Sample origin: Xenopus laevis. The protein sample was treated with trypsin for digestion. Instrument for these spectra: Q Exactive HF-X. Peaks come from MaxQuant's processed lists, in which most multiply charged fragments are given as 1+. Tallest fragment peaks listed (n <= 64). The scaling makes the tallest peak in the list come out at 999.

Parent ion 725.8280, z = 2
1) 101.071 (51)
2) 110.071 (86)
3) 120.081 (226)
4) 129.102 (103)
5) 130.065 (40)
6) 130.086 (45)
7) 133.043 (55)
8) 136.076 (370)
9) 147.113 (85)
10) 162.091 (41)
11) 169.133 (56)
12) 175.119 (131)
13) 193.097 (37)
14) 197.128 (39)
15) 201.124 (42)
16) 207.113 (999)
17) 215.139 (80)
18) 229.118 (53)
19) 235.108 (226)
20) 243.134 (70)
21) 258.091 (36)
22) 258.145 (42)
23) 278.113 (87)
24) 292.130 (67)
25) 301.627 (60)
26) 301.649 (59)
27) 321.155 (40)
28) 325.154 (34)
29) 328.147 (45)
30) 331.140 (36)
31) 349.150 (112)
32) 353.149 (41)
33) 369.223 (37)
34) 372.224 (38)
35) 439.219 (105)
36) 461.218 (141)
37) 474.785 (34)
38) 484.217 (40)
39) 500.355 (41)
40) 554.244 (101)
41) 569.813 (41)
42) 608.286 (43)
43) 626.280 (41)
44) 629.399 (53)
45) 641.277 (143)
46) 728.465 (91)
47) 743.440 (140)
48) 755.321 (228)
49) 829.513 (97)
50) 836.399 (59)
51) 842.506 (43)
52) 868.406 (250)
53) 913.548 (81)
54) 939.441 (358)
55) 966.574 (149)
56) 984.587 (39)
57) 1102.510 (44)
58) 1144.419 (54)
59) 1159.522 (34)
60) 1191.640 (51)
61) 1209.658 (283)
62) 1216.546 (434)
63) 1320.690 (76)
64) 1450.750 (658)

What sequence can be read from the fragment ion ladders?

The precursor is at m/z 725.8280, its charge is 2+, and its neutral mass is 1449.641 Da.

y ladder, starting at 19.018 for water plus a proton, read from the C-terminus:
y1 147.113: +128.095 = K
y3 439.219: +292.106 = a gap consistent with E + Y
y4 554.244: +115.025 = D
y5 641.277: +87.033 = S
y6 755.321: +114.044 = N
y7 868.406: +113.085 = L/I
y8 939.441: +71.035 = A
y9 1102.510: +163.069 = Y
y10 1159.522: +57.012 = G
y11 1216.546: +57.024 = G
Delta (MH+ - last y): 234.10 = a gap consistent with A + Y, or F + S, or H + P

The b series is read from the N-terminus and starts from a proton (1.007):
b2 235.108: +234.101 = a gap consistent with A + Y, or F + S, or H + P
b3 292.130: +57.022 = G
b4 349.150: +57.020 = G

These singly charged ions give only part of the sequence: <234.101>GGYALNSD<292.106>K. L = Leu or Ile.

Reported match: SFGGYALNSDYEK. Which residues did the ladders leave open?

234.101: SF, 234.100 by calculation
292.106: YE, 292.106 by calculation
The peptide's calculated mass is 1449.641 Da.

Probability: 0.99
What each peak is: imm. F (120.08), y1-H2O (129.10), y1-NH3 (130.09), imm. Y (136.08), y1 (147.11), a2 (207.11), b2 (235.11), y2-H2O (258.15), GGY internal (278.11), b3 (292.13), a4 (321.16), b4-H2O (331.14), b4 (349.15), y3 (439.22), y8-H2O++ (461.22), y4 (554.24), y5 (641.28), y6 (755.32), y7 (868.41), y8 (939.44), y9 (1102.51), y10 (1159.52), y11 (1216.55)